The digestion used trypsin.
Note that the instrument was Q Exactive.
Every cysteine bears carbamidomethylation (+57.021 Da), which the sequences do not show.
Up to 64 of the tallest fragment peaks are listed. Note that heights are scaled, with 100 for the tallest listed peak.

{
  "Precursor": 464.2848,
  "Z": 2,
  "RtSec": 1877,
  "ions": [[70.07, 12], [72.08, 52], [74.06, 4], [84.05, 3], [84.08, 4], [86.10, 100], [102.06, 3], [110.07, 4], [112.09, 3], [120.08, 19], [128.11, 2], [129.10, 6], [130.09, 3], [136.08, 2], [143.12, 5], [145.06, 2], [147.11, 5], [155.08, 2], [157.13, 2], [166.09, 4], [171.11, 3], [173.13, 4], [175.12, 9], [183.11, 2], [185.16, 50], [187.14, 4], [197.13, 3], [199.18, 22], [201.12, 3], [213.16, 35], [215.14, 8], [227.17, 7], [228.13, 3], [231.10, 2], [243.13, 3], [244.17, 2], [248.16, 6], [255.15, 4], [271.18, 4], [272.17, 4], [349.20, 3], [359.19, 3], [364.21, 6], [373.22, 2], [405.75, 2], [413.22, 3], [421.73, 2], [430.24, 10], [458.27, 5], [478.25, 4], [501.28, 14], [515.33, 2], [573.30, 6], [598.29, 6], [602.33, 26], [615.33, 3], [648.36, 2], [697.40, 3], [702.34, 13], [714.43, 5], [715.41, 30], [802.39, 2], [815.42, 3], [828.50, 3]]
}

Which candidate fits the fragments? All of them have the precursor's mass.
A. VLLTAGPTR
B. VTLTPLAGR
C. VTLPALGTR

It is A, VLLTAGPTR.

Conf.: 98%
Peak assignments: immonium P (70.07), immonium V (72.08), immonium T (74.06), immonium L/I (86.10), immonium R-NH3 (112.09), int(GP) (155.08), y1 (175.12), a2 (185.16), int(LT-CO) (187.14), int(LT-H2O) (197.13), int(LL-CO) (199.18), b2 (213.16), int(LT) (215.14), int(LL) (227.17), y7-H2O 2+ (349.20), y3 (373.22), y8-H2O 2+ (405.75), y4-NH3 (413.22), y4 (430.24), y5 (501.28), y6 (602.33), y7-H2O (697.40), y7 (715.41), y8 (828.50)